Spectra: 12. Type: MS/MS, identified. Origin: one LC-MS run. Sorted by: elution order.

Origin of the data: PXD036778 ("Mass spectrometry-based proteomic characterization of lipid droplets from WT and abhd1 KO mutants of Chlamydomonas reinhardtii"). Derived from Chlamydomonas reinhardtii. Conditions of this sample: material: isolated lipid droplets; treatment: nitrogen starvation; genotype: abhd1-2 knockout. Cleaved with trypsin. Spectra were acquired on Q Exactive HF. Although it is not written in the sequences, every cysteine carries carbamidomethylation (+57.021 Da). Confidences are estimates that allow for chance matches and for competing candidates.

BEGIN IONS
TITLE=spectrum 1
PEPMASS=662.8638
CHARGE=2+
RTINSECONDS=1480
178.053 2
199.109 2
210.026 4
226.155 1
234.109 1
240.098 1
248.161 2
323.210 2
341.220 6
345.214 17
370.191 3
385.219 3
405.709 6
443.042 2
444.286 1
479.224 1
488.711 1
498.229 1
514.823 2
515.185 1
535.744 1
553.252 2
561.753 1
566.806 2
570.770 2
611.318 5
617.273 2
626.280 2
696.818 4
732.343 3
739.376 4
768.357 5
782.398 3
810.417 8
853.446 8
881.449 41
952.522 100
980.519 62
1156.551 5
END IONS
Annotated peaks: 199.109 [int(PT)], 248.161 [y2], 345.214 [y3], 370.191 [b6^2], 385.219 [b3], 405.709 [b7^2], 444.286 [y4], 611.318 [b5], 739.376 [b6], 810.417 [b7], 881.449 [b8], 952.522 [a9], 980.519 [b9]
Best hit: RVEPEQAAVPTK
Reliability: 99%
Alternative assignments: -
Formula: C57H97N17O19
Cleavages seen: 7 of 11

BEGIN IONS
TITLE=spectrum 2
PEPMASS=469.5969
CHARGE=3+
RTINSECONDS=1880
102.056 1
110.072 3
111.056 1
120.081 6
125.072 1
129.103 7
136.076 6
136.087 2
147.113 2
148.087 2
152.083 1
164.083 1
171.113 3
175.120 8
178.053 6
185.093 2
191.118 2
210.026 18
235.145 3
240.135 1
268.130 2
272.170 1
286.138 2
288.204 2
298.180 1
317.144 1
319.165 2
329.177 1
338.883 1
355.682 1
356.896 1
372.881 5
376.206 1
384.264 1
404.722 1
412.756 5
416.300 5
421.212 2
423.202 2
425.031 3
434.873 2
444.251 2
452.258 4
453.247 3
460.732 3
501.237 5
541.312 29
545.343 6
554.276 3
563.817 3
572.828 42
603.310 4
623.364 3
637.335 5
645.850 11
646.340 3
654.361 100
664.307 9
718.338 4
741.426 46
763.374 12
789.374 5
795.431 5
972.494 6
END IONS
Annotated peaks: 102.056 [immonium E], 136.076 [immonium Y], 175.120 [y1], 235.145 [a2], 288.204 [y2], 416.300 [y3], 444.251 [y7^2], 545.343 [y4], 563.817 [y9-18^2], 572.828 [y9^2], 645.850 [y10-17^2], 654.361 [y10^2], 741.426 [y6-18], 763.374 [b6]
Best hit: VYTRQDVEKLR
Reliability: 99%
Alternative assignments: -
Formula: C61H103N19O19
Cleavages seen: 8 of 10

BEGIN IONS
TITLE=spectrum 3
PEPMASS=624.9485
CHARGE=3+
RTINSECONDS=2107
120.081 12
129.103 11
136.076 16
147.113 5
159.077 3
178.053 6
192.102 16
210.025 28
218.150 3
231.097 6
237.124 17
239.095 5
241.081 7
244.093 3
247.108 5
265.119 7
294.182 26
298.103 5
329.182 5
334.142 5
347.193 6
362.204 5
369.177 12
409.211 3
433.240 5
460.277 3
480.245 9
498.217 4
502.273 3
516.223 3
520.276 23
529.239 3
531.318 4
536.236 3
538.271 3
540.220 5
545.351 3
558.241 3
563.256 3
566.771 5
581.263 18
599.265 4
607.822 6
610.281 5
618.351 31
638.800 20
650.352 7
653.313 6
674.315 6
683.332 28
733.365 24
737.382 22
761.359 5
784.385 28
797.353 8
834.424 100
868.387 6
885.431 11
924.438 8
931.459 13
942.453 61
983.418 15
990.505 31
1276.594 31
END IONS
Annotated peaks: 120.081 [immonium F], 129.103 [y1-18], 136.076 [immonium Y], 147.113 [y1], 237.124 [a2], 247.108 [b2-18], 265.119 [b2], 294.182 [y2], 329.182 [int(SGIA)], 334.142 [b3-18], 409.211 [y3], 480.245 [y4], 538.271 [y11^2], 566.771 [y12^2], 610.281 [y13^2], 638.800 [y14^2], 650.352 [y6], 674.315 [y15^2], 737.382 [y7], 761.359 [y17^2], 931.459 [y9], 1276.594 [y14]
Best hit: YTSSSAGSGGSGHSGIADFK
Reliability: 99%
Alternative assignments: -
Formula: C78H117N23O31
Cleavages seen: 14 of 19

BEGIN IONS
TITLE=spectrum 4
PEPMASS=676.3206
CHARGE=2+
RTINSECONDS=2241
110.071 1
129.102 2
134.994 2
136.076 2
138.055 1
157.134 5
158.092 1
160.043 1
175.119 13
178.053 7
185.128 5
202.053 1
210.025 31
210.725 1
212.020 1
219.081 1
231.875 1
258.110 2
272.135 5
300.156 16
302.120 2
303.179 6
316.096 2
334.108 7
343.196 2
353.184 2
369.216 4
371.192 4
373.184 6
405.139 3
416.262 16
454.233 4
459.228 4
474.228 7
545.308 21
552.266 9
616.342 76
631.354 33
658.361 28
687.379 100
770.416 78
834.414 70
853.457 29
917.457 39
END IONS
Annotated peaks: 157.134 [a2], 158.092 [y1-17], 175.119 [y1], 185.128 [b2], 219.081 [int(AM(+15.99))], 258.110 [int(ADA)], 300.156 [b3], 303.179 [y2], 334.108 [int(DAM(+15.99))], 343.196 [a4], 353.184 [b4-18], 371.192 [b4], 416.262 [y3], 454.233 [b5-64], 545.308 [y4], 616.342 [y5], 687.379 [y6], 770.416 [y7-64], 834.414 [y7], 917.457 [y8-64]
Best hit: LADAM(+15.99)M(+15.99)AAELQR
Reliability: 99%
Alternative assignments: -
Formula: C54H94N16O20S2
Cleavages seen: 10 of 11

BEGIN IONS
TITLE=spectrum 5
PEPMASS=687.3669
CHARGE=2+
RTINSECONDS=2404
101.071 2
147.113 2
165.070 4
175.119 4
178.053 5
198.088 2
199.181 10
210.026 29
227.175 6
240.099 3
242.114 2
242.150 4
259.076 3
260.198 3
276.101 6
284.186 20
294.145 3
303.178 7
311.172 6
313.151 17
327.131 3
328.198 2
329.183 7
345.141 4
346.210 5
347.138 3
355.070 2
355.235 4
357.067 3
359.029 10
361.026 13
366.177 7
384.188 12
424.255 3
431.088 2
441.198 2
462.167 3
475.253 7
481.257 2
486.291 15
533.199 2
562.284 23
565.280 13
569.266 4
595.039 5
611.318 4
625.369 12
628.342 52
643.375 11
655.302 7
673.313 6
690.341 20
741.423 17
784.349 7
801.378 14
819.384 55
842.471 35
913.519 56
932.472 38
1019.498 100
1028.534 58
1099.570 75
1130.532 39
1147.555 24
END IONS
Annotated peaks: 101.071 [immonium Q], 147.113 [y1], 199.181 [a2], 227.175 [b2], 242.150 [int(LQ)], 327.131 [int(EQS-18)], 328.198 [y3-18], 329.183 [y3-17], 345.141 [int(EQS)], 346.210 [y3], 355.235 [b3], 424.255 [b4-18], 475.253 [y4], 562.284 [y5], 565.280 [y10-18^2], 673.313 [y6-17], 690.341 [y6], 801.378 [y7-18], 819.384 [y7], 932.472 [y8], 1019.498 [y9], 1028.534 [b9], 1130.532 [y10-17], 1147.555 [y10]
Best hit: ILQSIEQSEQAK
Reliability: 99%
Alternative assignments: -
Formula: C58H100N16O22
Cleavages seen: 9 of 11
Likely also present: M(+15.99)QADATLPVEQR [z=2] - 175.119 [y1], 276.101 [b2], 303.178 [y2], 347.138 [b3], 462.167 [b4], 533.199 [b5], 628.342 [y5], 741.423 [y6], 842.471 [y7], 1099.570 [y10]

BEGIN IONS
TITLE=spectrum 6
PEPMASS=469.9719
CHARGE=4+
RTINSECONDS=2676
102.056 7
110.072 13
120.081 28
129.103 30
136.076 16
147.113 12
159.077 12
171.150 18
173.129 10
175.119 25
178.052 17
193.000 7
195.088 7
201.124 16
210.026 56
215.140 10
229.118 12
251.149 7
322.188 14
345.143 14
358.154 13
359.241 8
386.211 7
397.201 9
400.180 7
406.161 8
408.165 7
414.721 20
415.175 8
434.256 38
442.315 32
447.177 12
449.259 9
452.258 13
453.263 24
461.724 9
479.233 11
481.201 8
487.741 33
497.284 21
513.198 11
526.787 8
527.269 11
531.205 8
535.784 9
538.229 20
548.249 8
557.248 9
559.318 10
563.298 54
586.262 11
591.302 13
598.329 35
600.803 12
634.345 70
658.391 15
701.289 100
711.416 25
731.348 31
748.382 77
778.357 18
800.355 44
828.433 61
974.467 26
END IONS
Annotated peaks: 102.056 [immonium E], 110.072 [immonium H], 120.081 [immonium F], 129.103 [y1-18], 147.113 [y1], 159.077 [a2], 345.143 [int(TQD)], 386.211 [y7^2], 406.161 [int(FEE)], 414.721 [y8^2], 513.198 [b5-18], 527.269 [y10-17^2], 531.205 [b5], 535.784 [y10^2], 591.302 [y11-18^2], 731.348 [y13^2], 828.433 [y8]
Best hit: DATQDFEEIGHSNSAKK
Reliability: 90%
Alternative assignments: -
Formula: C78H121N23O31
Cleavages seen: 6 of 16

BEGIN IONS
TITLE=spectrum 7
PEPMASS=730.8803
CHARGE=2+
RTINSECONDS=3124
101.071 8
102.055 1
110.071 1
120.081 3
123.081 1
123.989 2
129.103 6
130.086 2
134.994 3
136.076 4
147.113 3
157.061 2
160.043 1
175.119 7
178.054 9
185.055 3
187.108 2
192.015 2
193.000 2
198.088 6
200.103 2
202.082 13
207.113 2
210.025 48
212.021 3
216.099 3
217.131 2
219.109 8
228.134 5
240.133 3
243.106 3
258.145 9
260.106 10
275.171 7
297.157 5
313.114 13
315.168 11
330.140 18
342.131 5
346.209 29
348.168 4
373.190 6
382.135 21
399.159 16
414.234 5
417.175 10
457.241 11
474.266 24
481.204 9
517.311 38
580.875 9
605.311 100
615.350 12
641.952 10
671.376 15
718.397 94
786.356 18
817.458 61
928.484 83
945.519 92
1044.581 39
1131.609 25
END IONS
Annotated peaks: 101.071 [immonium Q], 129.103 [y1-18], 130.086 [y1-17], 147.113 [y1], 185.055 [b2-17], 187.108 [int(SV)], 198.088 [int(QS-18)], 200.103 [int(QA)], 202.082 [b2], 216.099 [int(QS)], 228.134 [int(VQ)], 258.145 [y2-17], 260.106 [int(MQ)], 275.171 [y2], 297.157 [int(QSV-18)], 313.114 [b3-17], 315.168 [int(QSV)], 330.140 [b3], 346.209 [y3], 373.190 [int(IMQ)], 399.159 [b4-18], 414.234 [int(SVQV)], 417.175 [b4], 457.241 [y4-17], 474.266 [y4], 605.311 [y5], 718.397 [y6], 817.458 [y7], 928.484 [y8-17], 945.519 [y8], 1044.581 [y9], 1131.609 [y10]
Best hit: SNQSVQVIMQAQK
Reliability: 99%
Alternative assignments: -
Formula: C60H105N19O21S
Cleavages seen: 11 of 12

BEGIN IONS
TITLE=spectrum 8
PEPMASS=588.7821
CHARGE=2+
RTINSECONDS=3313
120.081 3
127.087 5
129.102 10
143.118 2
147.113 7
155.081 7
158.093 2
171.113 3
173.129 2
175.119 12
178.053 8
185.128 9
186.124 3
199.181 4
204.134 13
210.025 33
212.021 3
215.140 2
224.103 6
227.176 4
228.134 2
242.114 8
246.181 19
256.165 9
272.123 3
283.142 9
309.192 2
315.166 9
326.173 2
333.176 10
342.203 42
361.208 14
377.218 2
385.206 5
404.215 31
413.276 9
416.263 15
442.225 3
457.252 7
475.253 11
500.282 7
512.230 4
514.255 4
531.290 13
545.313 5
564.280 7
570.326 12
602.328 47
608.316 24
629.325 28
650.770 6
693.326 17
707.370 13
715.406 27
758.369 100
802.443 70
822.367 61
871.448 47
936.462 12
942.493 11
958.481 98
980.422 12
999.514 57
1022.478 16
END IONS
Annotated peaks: 127.087 [a2], 155.081 [b2], 158.093 [y1-17], 175.119 [y1], 224.103 [b3-18], 242.114 [b3], 500.282 [y4-64], 564.280 [y4], 629.325 [y5-64], 693.326 [y5], 758.369 [y6-64], 822.367 [y6], 871.448 [y7-64], 958.481 [y8-64], 1022.478 [y8]
Best hit: GPSIEELM(+15.99)ER
Reliability: 90%
Alternative assignments: -
Formula: C48H81N13O19S
Cleavages seen: 6 of 9

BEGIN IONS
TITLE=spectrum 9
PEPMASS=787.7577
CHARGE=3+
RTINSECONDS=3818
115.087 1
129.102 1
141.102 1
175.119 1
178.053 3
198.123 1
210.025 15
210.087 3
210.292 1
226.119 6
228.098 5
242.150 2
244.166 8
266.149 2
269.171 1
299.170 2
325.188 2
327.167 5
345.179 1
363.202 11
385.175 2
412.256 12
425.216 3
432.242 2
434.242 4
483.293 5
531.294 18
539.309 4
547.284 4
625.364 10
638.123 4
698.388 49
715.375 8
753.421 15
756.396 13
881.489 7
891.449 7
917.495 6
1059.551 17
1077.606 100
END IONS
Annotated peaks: 129.102 [y1-18], 198.123 [int(PQ-28)], 226.119 [int(PQ)], 228.098 [b3-18], 242.150 [y5^2], 244.166 [y2], 266.149 [int(PPA)], 325.188 [int(QPV)], 327.167 [b4-18], 345.179 [b4], 363.202 [int(PPPA)], 412.256 [y4], 434.242 [int(PPAPA)], 483.293 [y5], 531.294 [int(PPPAPA)], 539.309 [y11^2], 625.364 [y7], 753.421 [y8], 881.489 [y9], 891.449 [b10], 1059.551 [b12], 1077.606 [y11]
Best hit: ASSVPSPPPAPAPQPVQQAAAPAPK
Reliability: 90%
Alternative assignments: -
Formula: C106H169N29O32
Cleavages seen: 10 of 24

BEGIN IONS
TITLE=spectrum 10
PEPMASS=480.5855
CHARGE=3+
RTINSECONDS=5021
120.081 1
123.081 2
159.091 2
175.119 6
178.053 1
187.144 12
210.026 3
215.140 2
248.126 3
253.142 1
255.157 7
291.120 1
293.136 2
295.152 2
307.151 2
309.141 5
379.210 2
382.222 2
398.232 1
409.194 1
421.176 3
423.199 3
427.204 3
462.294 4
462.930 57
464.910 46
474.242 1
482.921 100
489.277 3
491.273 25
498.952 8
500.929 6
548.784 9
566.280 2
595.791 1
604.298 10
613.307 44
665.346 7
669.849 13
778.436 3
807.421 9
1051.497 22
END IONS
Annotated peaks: 159.091 [immonium W], 175.119 [y1], 187.144 [a2], 215.140 [b2], 398.232 [y6^2], 409.194 [y3-18], 427.204 [y3], 491.273 [y7^2], 548.784 [y8^2], 566.280 [y4-17], 604.298 [y9-18^2], 613.307 [y9^2], 665.346 [y5-17], 669.849 [y10^2], 778.436 [y6-17]
Best hit: TLEDWLVRHDR
Reliability: 99%
Alternative assignments: -
Formula: C63H98N20O19
Cleavages seen: 7 of 10

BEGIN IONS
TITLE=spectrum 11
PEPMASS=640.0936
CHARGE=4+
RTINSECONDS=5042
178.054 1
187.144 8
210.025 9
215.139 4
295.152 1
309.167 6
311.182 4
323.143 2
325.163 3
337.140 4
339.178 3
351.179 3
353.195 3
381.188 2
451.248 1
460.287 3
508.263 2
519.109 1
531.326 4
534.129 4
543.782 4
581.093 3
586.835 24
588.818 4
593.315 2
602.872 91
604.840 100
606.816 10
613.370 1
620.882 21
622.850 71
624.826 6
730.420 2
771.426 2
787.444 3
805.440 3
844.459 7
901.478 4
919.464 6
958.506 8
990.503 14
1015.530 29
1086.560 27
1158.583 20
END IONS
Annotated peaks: 187.144 [a2], 215.139 [b2], 339.178 [y14^3], 451.248 [y12^2], 460.287 [y5], 508.263 [y14^2], 531.326 [y6], 543.782 [y15^2], 593.315 [y16^2], 730.420 [y9], 787.444 [y10], 844.459 [y11], 901.478 [y12], 958.506 [y13], 1015.530 [y14], 1086.560 [y15]
Best hit: TLASFASLRADAPAVAGGGGGGAAAGAGKK
Reliability: 90%
Alternative assignments: -
Formula: C109H181N35O36
Cleavages seen: 11 of 29

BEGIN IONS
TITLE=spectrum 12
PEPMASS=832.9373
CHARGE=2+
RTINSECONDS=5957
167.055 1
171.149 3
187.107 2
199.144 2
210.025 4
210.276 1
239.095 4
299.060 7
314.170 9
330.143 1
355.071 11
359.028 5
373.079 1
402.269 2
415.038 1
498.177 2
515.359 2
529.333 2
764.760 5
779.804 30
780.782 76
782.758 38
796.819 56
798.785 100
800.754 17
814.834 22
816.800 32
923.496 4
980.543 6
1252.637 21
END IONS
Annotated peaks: 171.149 [a2], 199.144 [b2], 314.170 [b3], 402.269 [y4], 515.359 [y5], 923.496 [y8], 980.543 [y9], 1252.637 [y13]
Best hit: VVDVGGGTGFCTLGVVK
Reliability: 90%
Alternative assignments: -
Formula: C73H121N19O23S
Cleavages seen: 7 of 16